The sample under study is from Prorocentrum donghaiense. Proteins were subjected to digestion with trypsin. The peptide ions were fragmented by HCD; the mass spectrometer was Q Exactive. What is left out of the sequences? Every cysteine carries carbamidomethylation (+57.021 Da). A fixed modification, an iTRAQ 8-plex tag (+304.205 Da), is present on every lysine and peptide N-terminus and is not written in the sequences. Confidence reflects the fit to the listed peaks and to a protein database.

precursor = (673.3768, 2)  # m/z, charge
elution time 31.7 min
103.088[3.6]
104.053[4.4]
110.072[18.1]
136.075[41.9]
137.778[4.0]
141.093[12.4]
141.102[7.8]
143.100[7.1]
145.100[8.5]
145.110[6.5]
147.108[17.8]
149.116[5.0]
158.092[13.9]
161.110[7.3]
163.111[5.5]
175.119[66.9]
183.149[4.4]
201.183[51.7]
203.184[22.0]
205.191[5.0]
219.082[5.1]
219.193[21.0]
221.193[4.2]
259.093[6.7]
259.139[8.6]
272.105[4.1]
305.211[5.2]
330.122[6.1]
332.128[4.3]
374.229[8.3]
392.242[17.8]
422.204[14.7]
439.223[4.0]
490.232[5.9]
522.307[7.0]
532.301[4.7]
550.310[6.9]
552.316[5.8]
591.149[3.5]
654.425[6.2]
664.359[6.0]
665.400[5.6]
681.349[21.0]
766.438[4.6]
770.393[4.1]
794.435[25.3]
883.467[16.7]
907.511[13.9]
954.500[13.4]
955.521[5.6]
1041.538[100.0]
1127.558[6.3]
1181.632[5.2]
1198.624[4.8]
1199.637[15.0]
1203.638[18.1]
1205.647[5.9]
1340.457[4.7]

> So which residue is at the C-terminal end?
Arginine, i.e. R.

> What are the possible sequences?
SASMLIYTR (prob. 99%)

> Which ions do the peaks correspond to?
175.119 = y1, 136.075 = imm. Y, 794.435 = b5, 681.349 = b4, 392.242 = b1, 883.467 = y7, 422.204 = y3-NH3, 907.511 = b6, 158.092 = y1-NH3, 954.500 = y8, 259.139 = y2-NH3, 522.307 = a3, 550.310 = b3, 664.359 = precursor-H2O 2+, 552.316 = y4, 665.400 = y5, 305.211 = cleaved tag, 532.301 = b3-H2O, 766.438 = a5, 104.053 = imm. M, 439.223 = y3